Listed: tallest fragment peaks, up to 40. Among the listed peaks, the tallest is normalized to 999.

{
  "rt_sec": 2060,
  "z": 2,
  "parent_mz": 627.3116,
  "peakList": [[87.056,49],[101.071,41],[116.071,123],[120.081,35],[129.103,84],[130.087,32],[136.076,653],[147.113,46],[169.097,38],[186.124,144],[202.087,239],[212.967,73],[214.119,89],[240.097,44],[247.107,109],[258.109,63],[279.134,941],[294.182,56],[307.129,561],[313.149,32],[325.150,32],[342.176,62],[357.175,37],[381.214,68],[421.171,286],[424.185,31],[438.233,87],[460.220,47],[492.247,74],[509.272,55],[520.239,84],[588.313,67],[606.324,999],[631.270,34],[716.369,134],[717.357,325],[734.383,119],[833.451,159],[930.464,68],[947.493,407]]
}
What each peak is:
147.113	y(1)+ +K
294.182	y(2)+ +F
381.214	y(3)+ +S
438.233	y(4)+ +G
509.272	y(5)+ +A
606.324	y(6)+ +P
734.383	y(7)+ +Q
833.451	y(8)+ +V
947.493	y(9)+ +N
307.129	b(2)+ +YE[Methyl]
421.171	b(3)+ +N
520.239	b(4)+ +V
129.103	y(1)-H2O+
130.087	y(1)-NH3+
492.247	y(5)-NH3+
588.313	y(6)-H2O+
716.369	y(7)-H2O+
717.357	y(7)-NH3+
930.464	y(9)-NH3+
631.270	b(5)-NH3+
279.134	a(2)+
169.097	internal PA
186.124	internal NV-CO
214.119	internal NV
240.097	internal E[Methyl]N-H2O
258.109	internal E[Methyl]N
313.149	internal PAGS
342.176	internal NVQ
357.175	internal E[Methyl]NV
460.220	internal PAGSF
87.056	immonium N
101.071	immonium Q
120.081	immonium F
136.076	immonium Y
Shortlist:
* YE[Methyl]NVQPAGSFK: 0.90
PTMs: methylation on E2; Molecular formula: C57H84N14O18; Calculated monoisotopic mass: 1252.6088 Da; Mass error: -0.1 ppm; Share of listed intensity explained: 91%; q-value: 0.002; Protein match: L-serine deaminase (SDSL, A5PKH5); Observed mass: 1252.609 Da

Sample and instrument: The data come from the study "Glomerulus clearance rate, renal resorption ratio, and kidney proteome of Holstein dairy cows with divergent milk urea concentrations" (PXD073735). The sample was sourced from Bos taurus. Conditions of this sample: strain: German Holstein; material: kidney cortex and medulla; medium: total mixed ration, 15% crude protein. The protease here was trypsin. Mass spectrometer used: Q Exactive HF.